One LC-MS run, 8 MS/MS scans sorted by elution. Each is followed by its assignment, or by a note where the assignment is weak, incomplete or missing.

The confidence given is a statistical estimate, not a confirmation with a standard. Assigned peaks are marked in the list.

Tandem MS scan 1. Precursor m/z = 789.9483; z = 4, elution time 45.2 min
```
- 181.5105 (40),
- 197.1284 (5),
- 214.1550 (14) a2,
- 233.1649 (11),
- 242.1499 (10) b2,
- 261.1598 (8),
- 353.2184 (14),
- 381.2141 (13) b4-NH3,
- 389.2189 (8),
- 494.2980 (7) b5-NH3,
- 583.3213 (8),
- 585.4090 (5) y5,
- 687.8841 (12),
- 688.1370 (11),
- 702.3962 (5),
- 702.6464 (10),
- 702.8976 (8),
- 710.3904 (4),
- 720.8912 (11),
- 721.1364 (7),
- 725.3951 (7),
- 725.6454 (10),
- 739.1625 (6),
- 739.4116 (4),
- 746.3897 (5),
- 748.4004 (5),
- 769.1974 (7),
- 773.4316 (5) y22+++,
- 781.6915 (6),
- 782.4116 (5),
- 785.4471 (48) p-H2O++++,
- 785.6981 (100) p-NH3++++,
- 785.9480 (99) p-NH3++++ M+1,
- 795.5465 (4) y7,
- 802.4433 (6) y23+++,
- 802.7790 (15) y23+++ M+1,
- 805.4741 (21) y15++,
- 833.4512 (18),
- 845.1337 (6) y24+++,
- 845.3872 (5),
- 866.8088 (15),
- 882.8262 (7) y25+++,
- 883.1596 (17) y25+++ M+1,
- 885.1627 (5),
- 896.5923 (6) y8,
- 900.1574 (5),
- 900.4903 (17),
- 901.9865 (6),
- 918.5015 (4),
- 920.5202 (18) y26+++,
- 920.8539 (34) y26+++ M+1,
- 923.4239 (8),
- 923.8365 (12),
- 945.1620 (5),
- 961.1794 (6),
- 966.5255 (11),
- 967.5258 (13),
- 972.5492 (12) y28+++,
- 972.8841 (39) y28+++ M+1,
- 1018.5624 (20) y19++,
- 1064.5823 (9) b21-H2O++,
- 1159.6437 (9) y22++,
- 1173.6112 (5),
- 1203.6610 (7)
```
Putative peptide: QLGVLLQSPGKPDVDLRNGASDTPLLLAIR
Confidence: good
Monoisotopic mass: 3155.7666 Da
Explained intensity: 59%
Backbone bonds with an ion: 11 of 29

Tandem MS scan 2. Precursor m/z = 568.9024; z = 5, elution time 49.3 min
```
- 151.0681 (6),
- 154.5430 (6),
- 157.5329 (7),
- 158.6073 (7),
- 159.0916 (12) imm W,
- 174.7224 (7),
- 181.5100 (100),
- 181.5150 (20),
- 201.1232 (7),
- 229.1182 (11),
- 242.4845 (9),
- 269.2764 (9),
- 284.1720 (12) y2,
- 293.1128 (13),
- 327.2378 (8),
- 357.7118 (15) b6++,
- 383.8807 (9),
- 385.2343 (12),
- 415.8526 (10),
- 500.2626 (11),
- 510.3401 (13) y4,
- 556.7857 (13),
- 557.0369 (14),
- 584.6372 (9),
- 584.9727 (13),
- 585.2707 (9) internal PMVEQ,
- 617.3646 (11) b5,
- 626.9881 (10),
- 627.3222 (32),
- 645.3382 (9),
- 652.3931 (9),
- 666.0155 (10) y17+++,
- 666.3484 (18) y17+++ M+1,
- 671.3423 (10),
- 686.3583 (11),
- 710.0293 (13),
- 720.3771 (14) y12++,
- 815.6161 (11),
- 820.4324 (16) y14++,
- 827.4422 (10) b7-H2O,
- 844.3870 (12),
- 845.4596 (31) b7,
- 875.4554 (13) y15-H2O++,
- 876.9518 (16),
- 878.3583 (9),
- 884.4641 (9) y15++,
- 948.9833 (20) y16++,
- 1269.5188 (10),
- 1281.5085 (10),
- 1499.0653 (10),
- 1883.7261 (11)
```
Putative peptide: VFKLEPMVEQTVVHYATDGWLLHK
Confidence: good
Monoisotopic mass: 2839.4731 Da
Explained intensity: 31%
Backbone bonds with an ion: 9 of 23

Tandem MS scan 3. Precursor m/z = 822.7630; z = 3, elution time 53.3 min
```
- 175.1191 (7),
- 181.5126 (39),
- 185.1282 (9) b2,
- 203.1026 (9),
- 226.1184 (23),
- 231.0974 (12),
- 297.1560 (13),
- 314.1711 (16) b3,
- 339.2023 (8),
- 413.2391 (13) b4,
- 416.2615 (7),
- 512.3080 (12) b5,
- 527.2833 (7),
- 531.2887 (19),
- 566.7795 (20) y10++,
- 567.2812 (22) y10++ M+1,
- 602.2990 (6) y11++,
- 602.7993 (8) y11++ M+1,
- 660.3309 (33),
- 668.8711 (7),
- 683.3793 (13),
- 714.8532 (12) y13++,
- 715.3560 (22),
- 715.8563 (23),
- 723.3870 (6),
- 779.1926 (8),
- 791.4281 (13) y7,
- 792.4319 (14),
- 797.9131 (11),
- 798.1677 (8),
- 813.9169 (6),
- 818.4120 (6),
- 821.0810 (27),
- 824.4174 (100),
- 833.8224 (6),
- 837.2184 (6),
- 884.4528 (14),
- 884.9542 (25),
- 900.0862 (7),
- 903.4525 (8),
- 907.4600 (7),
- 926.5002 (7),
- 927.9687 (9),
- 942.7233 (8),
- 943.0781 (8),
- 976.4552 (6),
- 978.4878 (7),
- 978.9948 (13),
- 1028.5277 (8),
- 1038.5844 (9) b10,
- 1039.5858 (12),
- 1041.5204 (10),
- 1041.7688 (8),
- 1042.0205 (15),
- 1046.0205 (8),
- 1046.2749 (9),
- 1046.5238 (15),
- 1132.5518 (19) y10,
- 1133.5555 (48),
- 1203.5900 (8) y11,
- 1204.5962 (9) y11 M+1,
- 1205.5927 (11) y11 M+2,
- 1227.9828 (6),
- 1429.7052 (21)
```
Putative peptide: ALEVVTSPQLPQAPEDPFEALSK
Confidence: good
Monoisotopic mass: 2465.2690 Da
Explained intensity: 20%
Backbone bonds with an ion: 8 of 22

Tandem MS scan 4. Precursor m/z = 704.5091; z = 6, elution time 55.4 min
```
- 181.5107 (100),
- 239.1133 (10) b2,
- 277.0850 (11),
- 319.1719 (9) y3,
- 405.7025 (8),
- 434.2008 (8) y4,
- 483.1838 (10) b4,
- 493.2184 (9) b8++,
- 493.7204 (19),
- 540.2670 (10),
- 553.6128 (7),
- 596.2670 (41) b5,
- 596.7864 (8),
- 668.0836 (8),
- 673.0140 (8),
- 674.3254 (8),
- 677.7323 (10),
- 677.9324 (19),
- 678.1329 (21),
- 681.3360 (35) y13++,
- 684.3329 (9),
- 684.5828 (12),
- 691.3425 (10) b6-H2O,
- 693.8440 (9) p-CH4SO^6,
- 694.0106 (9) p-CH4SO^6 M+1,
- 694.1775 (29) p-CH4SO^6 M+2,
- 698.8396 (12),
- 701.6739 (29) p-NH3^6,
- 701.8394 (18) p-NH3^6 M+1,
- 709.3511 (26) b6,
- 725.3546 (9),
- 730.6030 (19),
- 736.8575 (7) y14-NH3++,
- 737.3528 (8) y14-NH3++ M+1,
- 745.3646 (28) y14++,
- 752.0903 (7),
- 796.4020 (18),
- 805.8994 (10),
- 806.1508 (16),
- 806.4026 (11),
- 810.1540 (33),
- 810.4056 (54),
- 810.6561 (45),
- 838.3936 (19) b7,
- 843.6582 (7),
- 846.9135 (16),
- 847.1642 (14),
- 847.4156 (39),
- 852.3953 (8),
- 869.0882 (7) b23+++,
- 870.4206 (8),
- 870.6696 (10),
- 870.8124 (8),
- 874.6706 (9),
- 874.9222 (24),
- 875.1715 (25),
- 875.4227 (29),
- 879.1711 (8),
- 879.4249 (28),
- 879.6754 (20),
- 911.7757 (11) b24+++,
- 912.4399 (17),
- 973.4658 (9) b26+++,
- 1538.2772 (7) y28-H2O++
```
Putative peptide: THDELLEM(ox)GSAALHEINEKLEEVQQGIQDKTDGLDGSR
Confidence: good
Monoisotopic mass: 4221.0132 Da
Explained intensity: 31%
Backbone bonds with an ion: 12 of 37

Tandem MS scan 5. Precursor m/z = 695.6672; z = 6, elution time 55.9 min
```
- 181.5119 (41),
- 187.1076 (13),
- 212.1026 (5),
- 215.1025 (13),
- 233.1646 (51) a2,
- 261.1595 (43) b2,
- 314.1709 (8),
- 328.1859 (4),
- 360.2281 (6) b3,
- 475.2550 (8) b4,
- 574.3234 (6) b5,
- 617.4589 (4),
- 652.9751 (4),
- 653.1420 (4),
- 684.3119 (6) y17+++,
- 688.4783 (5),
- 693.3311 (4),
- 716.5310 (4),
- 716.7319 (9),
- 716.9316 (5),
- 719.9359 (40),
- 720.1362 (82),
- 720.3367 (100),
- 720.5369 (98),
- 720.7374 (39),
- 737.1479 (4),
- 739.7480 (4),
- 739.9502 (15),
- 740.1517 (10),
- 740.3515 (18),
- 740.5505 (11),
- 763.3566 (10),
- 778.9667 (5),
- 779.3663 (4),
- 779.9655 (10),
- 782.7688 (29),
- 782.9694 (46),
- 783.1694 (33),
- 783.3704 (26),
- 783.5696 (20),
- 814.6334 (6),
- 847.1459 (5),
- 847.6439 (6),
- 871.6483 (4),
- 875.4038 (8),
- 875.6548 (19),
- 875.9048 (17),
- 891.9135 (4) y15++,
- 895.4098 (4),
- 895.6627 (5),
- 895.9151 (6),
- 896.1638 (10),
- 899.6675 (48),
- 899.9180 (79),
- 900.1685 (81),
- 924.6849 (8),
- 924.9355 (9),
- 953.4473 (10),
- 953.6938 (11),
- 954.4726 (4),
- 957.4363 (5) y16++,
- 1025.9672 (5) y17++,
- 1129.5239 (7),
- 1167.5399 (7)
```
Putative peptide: FLVDVPNMEEVVRENIAYHMAYAHQC(cam)VSEASERFK
Confidence: tentative

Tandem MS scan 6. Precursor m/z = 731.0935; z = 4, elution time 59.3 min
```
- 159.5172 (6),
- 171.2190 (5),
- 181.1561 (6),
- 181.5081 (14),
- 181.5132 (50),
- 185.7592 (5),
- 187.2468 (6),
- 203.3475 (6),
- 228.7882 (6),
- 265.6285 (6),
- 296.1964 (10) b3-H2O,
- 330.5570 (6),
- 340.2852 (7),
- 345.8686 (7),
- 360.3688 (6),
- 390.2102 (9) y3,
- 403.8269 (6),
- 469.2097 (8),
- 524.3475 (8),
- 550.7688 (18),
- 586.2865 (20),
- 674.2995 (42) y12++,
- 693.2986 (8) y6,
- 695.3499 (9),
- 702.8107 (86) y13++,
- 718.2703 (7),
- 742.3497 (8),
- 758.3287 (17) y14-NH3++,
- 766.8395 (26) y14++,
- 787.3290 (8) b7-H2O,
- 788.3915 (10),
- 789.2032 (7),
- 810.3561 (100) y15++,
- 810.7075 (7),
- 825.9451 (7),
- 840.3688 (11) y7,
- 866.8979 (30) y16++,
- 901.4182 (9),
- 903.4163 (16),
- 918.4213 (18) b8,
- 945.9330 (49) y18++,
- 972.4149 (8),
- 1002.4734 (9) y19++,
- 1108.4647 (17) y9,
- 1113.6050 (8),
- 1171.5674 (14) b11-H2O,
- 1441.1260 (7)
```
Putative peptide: LTVSEDC(cam)LISAISQGPAAHMFGMDTNR
Confidence: good
Monoisotopic mass: 2920.3517 Da
Explained intensity: 60%
Backbone bonds with an ion: 11 of 26

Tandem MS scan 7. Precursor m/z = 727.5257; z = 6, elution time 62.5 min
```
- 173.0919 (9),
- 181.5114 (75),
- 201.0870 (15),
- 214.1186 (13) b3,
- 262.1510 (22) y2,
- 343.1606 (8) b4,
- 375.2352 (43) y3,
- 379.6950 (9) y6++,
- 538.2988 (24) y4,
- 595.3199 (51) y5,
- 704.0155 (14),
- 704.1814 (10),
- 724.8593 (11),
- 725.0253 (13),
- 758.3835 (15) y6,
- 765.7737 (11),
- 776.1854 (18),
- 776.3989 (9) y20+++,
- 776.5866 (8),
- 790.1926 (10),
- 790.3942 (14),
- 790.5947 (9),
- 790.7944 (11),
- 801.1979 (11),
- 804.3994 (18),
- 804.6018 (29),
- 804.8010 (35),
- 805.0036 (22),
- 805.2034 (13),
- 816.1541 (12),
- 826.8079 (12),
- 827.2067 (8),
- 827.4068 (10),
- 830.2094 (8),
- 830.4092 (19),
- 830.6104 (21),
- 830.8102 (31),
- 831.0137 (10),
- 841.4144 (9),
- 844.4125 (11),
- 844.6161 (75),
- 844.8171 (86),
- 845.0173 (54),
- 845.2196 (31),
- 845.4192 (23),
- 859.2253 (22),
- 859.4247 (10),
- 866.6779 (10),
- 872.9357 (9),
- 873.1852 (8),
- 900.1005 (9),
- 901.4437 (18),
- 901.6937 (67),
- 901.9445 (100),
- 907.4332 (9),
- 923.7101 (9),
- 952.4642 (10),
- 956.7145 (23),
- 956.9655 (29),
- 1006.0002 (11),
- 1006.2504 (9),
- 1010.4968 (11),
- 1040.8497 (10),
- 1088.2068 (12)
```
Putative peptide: AAAEAAGQGHVFEHWGSLVDSEREALLKDLEGLDYGYLSR
Confidence: tentative

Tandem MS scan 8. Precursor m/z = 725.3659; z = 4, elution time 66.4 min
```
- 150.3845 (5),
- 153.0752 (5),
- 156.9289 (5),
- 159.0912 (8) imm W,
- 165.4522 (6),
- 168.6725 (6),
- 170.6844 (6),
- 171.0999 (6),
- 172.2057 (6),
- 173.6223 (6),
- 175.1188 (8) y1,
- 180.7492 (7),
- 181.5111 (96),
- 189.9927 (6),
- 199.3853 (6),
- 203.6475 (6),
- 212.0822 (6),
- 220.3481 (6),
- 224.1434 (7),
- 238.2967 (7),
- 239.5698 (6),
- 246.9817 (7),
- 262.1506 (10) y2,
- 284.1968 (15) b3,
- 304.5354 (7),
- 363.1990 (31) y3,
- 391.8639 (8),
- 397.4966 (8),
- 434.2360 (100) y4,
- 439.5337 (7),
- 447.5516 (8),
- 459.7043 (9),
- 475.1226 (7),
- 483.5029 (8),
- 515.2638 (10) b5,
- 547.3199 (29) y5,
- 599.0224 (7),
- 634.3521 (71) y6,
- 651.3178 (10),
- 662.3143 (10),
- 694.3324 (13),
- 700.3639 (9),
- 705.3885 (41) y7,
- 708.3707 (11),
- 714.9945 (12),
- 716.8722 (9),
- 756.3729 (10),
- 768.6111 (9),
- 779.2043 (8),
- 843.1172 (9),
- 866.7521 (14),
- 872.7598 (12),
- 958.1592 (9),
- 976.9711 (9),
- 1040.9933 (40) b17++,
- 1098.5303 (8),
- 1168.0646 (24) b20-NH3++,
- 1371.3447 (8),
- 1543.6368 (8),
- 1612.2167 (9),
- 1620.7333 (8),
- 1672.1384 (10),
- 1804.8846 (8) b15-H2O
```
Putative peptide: GLLC(cam)AAYNLEQWKQFEELASLATSR
Confidence: good
Monoisotopic mass: 2897.4382 Da
Explained intensity: 45%
Backbone bonds with an ion: 10 of 24

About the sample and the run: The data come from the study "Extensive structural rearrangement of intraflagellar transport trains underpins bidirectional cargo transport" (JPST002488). Sample source (organism): Chlamydomonas reinhardtii. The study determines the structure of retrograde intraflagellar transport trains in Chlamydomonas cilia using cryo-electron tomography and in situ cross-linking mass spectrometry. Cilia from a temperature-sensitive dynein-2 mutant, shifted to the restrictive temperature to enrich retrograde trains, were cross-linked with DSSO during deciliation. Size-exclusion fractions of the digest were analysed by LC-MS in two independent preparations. Experimental condition: strain: CC-4422 (dhc1b-3, mt+); genotype: dhc1b-3 temperature-sensitive dynein-2 heavy chain mutant; material: cilia; treatment: 34 °C for 10 hours, in situ DSSO cross-linking; medium: Tris-acetate-phosphate (TAP); extract: DSSO cross-linked peptides, size exclusion chromatography fraction; fraction: SEC A4. Enzyme used for proteolysis: trypsin. Spectra were acquired on Orbitrap Eclipse.